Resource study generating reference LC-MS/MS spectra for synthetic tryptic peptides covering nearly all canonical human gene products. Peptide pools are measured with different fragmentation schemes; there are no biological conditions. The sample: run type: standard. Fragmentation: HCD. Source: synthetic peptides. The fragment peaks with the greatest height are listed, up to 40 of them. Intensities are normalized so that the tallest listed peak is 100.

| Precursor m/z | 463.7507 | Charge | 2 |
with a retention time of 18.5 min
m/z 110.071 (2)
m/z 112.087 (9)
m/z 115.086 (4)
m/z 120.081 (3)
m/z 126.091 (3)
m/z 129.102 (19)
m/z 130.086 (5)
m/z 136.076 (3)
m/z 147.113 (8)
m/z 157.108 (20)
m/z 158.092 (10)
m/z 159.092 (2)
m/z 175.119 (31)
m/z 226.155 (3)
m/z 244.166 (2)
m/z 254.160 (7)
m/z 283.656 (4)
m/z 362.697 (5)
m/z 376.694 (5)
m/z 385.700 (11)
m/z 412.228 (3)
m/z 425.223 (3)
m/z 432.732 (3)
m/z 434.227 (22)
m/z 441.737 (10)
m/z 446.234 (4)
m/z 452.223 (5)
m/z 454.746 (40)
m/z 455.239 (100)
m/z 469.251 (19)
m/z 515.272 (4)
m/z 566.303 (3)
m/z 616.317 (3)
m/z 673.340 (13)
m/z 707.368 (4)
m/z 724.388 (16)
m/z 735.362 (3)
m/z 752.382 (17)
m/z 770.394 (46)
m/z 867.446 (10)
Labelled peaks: 112.087 imm R-NH3, 157.108 y1-H2O, 158.092 y1-NH3, 159.092 imm W, 175.119 y1, 254.160 b2, 283.656 b6^2, 376.694 b7^2, 385.700 y7^2, 412.228 b4, 452.223 b5-NH3, 454.746 prec-H2O^2, 455.239 prec-NH3^2, 469.251 b5, 515.272 y4, 566.303 b6, 616.317 y5, 673.340 y6, 724.388 a7, 735.362 b7-NH3, 752.382 b7, 770.394 y7
Proposed sequence: RPGTGPWR
Reliability: secure, 99%
Could also be: none
Formula: C41H63N15O10 | Theoretical neutral mass: 925.4882 Da | Mass error: -1.5 ppm | Matched intensity: 77% | Cleavages seen: 7 of 7 | Precursor neutral mass: 925.487 Da | Order taken from the database: none